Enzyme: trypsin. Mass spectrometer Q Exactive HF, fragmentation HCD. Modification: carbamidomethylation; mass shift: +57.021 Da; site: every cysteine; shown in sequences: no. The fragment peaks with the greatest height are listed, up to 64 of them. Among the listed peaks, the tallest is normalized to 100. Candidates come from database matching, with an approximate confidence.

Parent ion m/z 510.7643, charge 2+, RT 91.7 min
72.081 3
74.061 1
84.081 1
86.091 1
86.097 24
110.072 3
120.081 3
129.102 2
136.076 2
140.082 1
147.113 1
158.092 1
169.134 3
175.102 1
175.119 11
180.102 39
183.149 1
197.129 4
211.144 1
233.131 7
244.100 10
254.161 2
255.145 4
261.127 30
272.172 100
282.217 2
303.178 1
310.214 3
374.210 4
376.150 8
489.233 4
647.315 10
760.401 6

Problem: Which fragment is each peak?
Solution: 175.119 (y1), 272.172 (y2), 647.315 (y5), 760.401 (y6), 261.127 (b2), 374.210 (b3), 158.092 (y1-NH3), 254.161 (y2-H2O), 255.145 (y2-NH3), 197.129 (b2-CH4SO), 310.214 (b3-CH4SO), 233.131 (a2), 183.149 (int LP-CO), 211.144 (int LP), 376.150 (int PYD), 489.233 (int LPYD), 86.097 (immonium L/I), 136.076 (immonium Y)

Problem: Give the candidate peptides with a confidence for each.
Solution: {"IM[Oxidation]LPYDPR": 0.98}

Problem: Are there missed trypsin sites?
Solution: There are none.

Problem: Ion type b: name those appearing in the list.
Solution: b2 and b3.

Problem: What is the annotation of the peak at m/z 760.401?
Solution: At m/z 760.401: y6, corresponding to the last 6 residues (LPYDPR), charge 1+.

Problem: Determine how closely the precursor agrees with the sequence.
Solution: The expected m/z is 510.7628, making the error +3.0 ppm.